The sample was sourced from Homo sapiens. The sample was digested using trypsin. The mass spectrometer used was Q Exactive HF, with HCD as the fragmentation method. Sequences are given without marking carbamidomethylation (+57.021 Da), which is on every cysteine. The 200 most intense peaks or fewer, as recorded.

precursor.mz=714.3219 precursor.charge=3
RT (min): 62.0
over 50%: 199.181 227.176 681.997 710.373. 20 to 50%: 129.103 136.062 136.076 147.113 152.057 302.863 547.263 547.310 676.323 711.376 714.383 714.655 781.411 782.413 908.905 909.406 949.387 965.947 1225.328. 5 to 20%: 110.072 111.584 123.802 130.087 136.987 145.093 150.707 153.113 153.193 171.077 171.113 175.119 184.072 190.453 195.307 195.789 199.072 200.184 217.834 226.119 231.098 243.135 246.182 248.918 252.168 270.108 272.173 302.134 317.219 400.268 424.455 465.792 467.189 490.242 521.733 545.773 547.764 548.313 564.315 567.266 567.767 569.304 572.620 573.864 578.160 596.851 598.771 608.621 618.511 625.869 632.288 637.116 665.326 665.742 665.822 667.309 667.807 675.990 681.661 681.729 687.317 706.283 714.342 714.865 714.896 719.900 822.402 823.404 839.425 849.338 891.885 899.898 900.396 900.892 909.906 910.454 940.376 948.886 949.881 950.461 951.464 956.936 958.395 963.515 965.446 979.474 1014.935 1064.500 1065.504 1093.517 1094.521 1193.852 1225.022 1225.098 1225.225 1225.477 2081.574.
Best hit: LLEAHEEQNS(ph)EAYTEAVK - 0.99
Formula: C88H138N23O37P | Share of listed intensity explained: 51% | From protein: Beta-soluble NSF attachment protein (NAPB, Q9H115) | Protein positions: 247-264
Ion assignments:
110.07  H immonium
129.10  y_1-H2O
130.09  y_1-NH3
136.08  Y immonium
147.11  y_1
171.11  internal AV
199.18  a_2
200.18  a_2 M+1
227.18  b_2
231.10  internal TE
243.14  internal LE
246.18  y_2
302.13  internal TEA
317.22  y_3
467.19  internal EAHE
490.24  y_9-H3PO4^2
547.26  y_10-H3PO4^2
547.31  y_5
547.76  y_10-H3PO4^2 M+1
548.31  y_5 M+1
564.32  b_5
567.27  b_10-H3PO4^2
667.31  b_12-H3PO4^2
667.81  b_12-H3PO4^2 M+1
681.66  prec-H3PO4^3
710.37  y_6
711.38  y_6 M+1
781.41  y_7
782.41  y_7 M+1
822.40  b_7
823.40  b_7 M+1
849.34  y_14-NH3^2
908.91  y_16-H3PO4^2
909.41  y_16-H3PO4^2 M+1
909.91  y_16-H3PO4^2 M+2
910.45  y_8
948.89  y_16-H2O^2
949.39  y_16-NH3^2
949.88  y_16-NH3^2 M+1
950.46  b_8
951.46  b_8 M+1
965.45  y_17-H3PO4^2
979.47  y_9-H3PO4
1064.50  b_9
1065.50  b_9 M+1
1093.52  y_10-H3PO4
1094.52  y_10-H3PO4 M+1